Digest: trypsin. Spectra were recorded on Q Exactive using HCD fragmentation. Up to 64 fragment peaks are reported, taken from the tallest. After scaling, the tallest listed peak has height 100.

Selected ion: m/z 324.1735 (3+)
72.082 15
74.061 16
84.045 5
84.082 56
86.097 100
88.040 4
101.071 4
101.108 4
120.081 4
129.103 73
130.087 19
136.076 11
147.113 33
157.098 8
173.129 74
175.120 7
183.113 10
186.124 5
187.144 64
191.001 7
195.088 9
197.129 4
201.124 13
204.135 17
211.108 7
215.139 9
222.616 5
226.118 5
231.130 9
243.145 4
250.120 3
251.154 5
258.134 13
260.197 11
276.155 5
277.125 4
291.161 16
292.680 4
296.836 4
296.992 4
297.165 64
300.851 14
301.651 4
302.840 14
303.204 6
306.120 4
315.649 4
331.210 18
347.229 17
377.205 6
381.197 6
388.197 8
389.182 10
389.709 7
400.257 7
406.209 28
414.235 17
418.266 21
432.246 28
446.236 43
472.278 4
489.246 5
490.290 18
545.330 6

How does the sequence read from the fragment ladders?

At charge 3+, a precursor m/z of 324.1735 gives a neutral mass of 969.499 Da.

y ladder from the C-terminus, baseline water + proton = 19.018:
y1 147.113: +128.095 = K
y2 260.197: +113.084 = L/I
y3 347.229: +87.032 = S
y4 418.266: +71.037 = A
Step from the last y ion to MH+: 552.24 = a gap of unknown composition

b series | from N-terminus | start H+ (1.007):
b2 243.145: +242.138 = possibly E + L/I, or K + N
b3 406.209: +163.064 = Y

Between the cleavages of b 406.209 and y 418.266, by the precursor mass: 147.04 = M(+15.99)

These steps get as far as [242.138 Da]YM[Oxidation]ASLK, leaving the gaps open. L = Leu or Ile.

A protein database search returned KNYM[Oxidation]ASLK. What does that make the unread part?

KN weighs 242.138, for the gap of 242.138.
The whole peptide comes to 969.495 Da, against 969.499 measured.

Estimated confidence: 99%
Fragment annotation: 86.10 = immonium L/I, 129.10 = y1-H2O, 84.08 = immonium K-NH3, 147.11 = y1, 406.21 = b3, 418.27 = y4, 130.09 = y1-NH3, 347.23 = y3, 74.06 = y1++, 302.84 = parent-CH4SO+++, 201.12 = y4-NH3++, 260.20 = y2, 136.08 = immonium Y, 389.18 = b3-NH3, 388.20 = b3-H2O, 400.26 = y4-H2O, 489.25 = b4-CH4SO, 226.12 = b2-NH3, 277.13 = b4++, 101.11 = a1, 243.15 = b2